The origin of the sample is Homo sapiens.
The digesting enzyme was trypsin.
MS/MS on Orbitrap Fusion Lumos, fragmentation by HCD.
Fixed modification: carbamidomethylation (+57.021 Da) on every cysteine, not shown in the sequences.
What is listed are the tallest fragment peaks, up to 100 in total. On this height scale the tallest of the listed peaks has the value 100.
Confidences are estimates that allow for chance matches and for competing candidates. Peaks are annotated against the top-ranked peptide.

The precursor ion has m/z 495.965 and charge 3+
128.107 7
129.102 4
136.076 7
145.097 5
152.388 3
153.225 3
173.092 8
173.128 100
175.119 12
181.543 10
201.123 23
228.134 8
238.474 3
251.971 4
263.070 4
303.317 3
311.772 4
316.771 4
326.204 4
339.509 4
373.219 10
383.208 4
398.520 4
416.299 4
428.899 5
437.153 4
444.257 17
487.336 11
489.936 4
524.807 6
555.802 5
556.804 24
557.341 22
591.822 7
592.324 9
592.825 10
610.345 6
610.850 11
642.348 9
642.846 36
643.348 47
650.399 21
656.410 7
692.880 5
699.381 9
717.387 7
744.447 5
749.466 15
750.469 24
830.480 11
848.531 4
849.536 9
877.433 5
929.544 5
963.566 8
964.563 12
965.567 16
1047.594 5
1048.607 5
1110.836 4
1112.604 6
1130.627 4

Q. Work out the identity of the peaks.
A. Imm-Y = 136.076, y1 = 175.119, y3 = 373.219, y4 = 444.257, y5 = 557.341, y6 = 656.410, b6-H2O = 699.381, b6 = 717.387, b7 = 830.480, b8 = 929.544

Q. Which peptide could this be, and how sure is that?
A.
1. KQYPISLVLAPTR, 0.99
Probable second peptide in the scan: TVTAM(ox)DVVYALKR (3+), giving b2 = 201.123, y3 = 416.299, y4 = 487.336, y5 = 650.399, y6 = 749.466, y7 = 848.531, y8 = 963.566